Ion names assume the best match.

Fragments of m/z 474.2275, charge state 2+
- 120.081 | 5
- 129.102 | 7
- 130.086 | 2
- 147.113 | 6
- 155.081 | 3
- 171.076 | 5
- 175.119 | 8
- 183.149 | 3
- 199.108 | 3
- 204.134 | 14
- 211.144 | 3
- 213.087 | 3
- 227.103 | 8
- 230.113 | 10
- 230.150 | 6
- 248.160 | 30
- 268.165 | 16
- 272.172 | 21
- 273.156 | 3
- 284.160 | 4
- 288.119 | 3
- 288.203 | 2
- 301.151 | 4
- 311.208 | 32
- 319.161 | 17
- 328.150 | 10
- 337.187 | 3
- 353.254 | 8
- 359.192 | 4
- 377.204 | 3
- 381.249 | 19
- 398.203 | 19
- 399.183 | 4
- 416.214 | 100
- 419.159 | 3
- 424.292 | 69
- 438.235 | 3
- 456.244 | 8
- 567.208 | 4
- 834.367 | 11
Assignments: 147.113 y1; 204.134 y2; 319.161 y3; 416.214 y4; 567.208 y5; 834.367 y8; 211.144 b2; 268.165 b3; 381.249 b4; 129.102 y1-H2O; 130.086 y1-NH3; 301.151 y3-H2O; 398.203 y4-H2O; 399.183 y4-NH3; 183.149 a2; 353.254 a4; 155.081 internal PG; 213.087 internal PD; 419.159 internal PGLC[+47.9847]
Sequence: IPGLC[+47.9847]PDGK 0.90
Modifications: trioxidation on C5; Matched intensity: 50%; Protein: Cartilage intermediate layer protein 1 (CILP, O75339); Position in protein: 264-272; Protein's organism: Homo sapiens; Neutral mass: 946.440 Da

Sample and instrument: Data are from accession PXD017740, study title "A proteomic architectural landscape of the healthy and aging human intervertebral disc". Sampled organism(s): Homo sapiens. Sample details: material: intervertebral disc; extract: 4M guanidine hydrochloride extract, tryptic peptides; fraction: high pH reversed-phase fraction 2. The digest was prepared with trypsin. These are HCD spectra acquired on Orbitrap Fusion Lumos.